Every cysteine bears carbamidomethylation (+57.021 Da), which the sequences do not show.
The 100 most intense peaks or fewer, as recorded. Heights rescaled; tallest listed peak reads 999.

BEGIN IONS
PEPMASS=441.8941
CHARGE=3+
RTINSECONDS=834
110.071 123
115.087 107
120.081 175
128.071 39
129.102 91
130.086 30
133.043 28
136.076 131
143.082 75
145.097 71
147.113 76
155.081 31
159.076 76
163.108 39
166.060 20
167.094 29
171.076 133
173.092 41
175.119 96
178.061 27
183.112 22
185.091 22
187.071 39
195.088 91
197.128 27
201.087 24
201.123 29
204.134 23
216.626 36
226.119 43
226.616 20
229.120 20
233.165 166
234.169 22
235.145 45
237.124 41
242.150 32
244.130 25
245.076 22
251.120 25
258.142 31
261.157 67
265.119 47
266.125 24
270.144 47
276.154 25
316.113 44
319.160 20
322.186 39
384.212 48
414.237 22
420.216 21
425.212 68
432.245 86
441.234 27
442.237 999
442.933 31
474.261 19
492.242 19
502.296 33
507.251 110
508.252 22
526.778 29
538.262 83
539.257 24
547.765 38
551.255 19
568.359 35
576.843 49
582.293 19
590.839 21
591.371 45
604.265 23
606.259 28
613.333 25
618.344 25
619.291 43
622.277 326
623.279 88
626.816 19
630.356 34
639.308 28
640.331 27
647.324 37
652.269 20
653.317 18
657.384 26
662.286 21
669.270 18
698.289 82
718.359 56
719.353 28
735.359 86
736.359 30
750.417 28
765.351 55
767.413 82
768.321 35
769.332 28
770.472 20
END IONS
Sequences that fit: {"AAEDAVHQLQNK": 0.99}
Modifications: none | Mass error: +2.0 ppm | Cleavages seen: 8 of 11 | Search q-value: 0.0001 | Organism: Bos taurus | Neutral mass: 1322.660 Da | Order taken from the database: D4-V6, L9-Q10
Annotation: 110.07 (H immonium) | 115.09 (a2+) | 129.10 (y1-H2O+) | 130.09 (y1-NH3+) | 143.08 (b2+) | 147.11 (y1+) | 244.13 (a3+) | 261.16 (y2+) | 384.21 (y6++) | 502.30 (y4+) | 526.78 (y9++) | 582.29 (y10-H2O++) | 613.33 (y5-NH3+) | 626.82 (y11++) | 630.36 (y5+) | 767.41 (y6+)

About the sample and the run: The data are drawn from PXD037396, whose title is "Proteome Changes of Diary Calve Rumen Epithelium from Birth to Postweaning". Sample source (organism): Bos taurus. Protease: trypsin. The spectra come from Q Exactive HF, and fragmentation was by HCD.